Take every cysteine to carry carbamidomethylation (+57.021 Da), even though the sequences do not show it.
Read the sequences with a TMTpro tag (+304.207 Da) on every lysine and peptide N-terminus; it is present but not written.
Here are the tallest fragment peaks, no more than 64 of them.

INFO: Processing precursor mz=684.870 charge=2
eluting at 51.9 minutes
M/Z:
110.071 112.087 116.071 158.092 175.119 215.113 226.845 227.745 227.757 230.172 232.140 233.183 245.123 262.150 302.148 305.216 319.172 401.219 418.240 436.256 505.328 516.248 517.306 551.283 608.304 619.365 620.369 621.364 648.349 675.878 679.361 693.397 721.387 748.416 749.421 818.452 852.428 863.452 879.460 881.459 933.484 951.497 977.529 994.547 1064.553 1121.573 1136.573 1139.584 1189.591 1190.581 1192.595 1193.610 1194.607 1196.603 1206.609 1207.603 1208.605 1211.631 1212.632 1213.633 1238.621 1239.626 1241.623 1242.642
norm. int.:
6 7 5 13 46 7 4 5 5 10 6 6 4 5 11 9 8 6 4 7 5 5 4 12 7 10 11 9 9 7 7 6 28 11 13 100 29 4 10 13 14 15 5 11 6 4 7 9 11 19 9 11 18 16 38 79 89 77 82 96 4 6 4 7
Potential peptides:
- MDGLMVVSGR (confidence 99%)
Modifications: only the fixed ones | Elemental formula: C51[13C]7H102N14[15N]2O17S2 | Calculated mass: 1367.7226 Da | Cleavages seen: 9 of 9 | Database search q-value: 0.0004 | Protein match: Disco-interacting protein 2 homolog C (DIP2C, Q9Y2E4) | Position in protein: 793-802 | Species: Homo sapiens | Precursor neutral mass: 1367.725 Da
Fragment annotation: y8 at 818.452; y1 at 175.119; b5 at 852.428; b4 at 721.387; b9 at 1194.607; b6 at 951.497; y9 at 933.484; y1-17 at 158.092; b2 at 551.283; y3-17 at 302.148; y6 at 648.349; tag ion at 305.216; y3 at 319.172; b1 at 436.256; immonium R-17 at 112.087; y2-17 at 215.113; b3 at 608.304; a4 at 693.397; y4-17 at 401.219; y2 at 232.140; y4 at 418.240; y5 at 517.306

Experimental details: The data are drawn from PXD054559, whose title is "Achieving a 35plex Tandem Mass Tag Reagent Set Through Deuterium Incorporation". Taxonomy: Homo sapiens. The proteins were cleaved with trypsin. Note that fragmentation was by HCD.